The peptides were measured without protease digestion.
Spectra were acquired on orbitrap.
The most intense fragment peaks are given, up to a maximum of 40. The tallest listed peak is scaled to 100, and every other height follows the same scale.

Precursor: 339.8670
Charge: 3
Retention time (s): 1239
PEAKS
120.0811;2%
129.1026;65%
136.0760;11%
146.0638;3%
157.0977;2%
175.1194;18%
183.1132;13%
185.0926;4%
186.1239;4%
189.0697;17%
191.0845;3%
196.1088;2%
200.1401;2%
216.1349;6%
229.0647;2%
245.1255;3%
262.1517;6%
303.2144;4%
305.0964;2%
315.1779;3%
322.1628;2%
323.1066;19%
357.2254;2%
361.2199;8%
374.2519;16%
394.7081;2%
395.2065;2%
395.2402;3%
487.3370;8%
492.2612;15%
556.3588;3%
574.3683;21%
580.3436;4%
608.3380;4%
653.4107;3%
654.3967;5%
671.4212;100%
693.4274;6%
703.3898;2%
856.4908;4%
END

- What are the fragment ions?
  175.12 [y(1)], 303.21 [y(2)], 374.25 [y(3)], 487.34 [y(4)], 574.37 [y(5)], 671.42 [y(6)], 357.23 [y(3)-NH3], 556.36 [y(5)-H2O], 653.41 [y(6)-H2O], 654.40 [y(6)-NH3], 191.08 [a(2)], 157.10 [int(PS-CO)], 185.09 [int(PS)], 200.14 [int(AK)], 216.13 [int(SK)]

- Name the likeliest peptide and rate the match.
  * MSKPSIAKR, probability 99%

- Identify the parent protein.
  SLIT-ROBO Rho GTPase-activating protein 2 (SRGAP2, O75044), residues 431 to 439 (shared; other genes: 2).

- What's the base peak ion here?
  Assignment for m/z 671.4212: y(6), i.e. the last 6 residues (PSIAKR), charge 1+.

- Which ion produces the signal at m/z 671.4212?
  The peak at m/z 671.4212 is assigned to y(6), which represents the last 6 residues (PSIAKR), charge 1+.

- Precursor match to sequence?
  Since the calculated m/z is 339.8673, the error works out to -0.9 ppm.